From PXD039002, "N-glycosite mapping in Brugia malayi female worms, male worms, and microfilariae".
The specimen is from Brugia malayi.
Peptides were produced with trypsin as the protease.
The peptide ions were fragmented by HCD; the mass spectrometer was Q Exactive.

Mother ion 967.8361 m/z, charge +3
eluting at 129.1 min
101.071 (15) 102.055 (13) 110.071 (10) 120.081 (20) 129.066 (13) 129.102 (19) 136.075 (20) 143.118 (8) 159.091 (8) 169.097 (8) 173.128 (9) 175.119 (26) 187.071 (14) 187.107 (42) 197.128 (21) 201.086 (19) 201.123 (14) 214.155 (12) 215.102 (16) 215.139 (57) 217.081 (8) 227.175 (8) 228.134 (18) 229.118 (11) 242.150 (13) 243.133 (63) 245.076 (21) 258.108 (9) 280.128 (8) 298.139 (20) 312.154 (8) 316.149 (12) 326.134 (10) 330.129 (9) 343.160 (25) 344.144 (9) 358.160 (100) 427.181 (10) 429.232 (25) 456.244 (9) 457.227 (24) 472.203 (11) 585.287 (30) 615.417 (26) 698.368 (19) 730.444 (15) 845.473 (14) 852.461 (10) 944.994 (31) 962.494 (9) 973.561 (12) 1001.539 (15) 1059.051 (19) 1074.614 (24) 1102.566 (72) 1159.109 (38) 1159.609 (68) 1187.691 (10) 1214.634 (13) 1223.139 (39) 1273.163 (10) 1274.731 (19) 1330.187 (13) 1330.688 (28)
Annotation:
175.119: y1
615.417: y5
730.444: y6
845.473: y7
973.561: y8
1074.614: y9
1187.691: y10
1274.731: y11
944.994: y17²⁺
1001.539: y18²⁺
1059.051: y19²⁺
1102.566: y20²⁺
1159.109: y21²⁺
1223.139: y22²⁺
1330.187: y24²⁺
243.133: b2
358.160: b3
457.227: b4
585.287: b5
698.368: b6
1214.634: y22-NH3²⁺
215.139: a2
429.232: a4
169.097: internal VS-H2O
173.128: internal IS-CO
187.071: internal GE
187.107: internal VS
201.086: internal EA
201.123: internal IS
214.155: internal QI-CO
215.102: internal DV
217.081: internal DT
227.175: internal LI
228.134: internal VQ
229.118: internal DL
242.150: internal QI
245.076: internal ED
258.108: internal GEA
298.139: internal ISD-H2O
316.149: internal ISD
326.134: internal EDV-H2O
330.129: internal EAE
343.160: internal DVQ
344.144: internal EDV
456.244: internal DVQI
472.203: internal EDVQ
101.071: imm Q
102.055: imm E
1159.609: y21²⁺ isotope
1330.688: y24²⁺ isotope
Ranking:
1. IEDVQISDLGEAEEVSITKDDTLILR: 0.99
Modifications: none
Formula: C124H209N31O48
Calculated mass: 2900.4866 Da
Mass error: -0.1 ppm
Share of listed intensity explained: 87%
Bond coverage: 16 of 25
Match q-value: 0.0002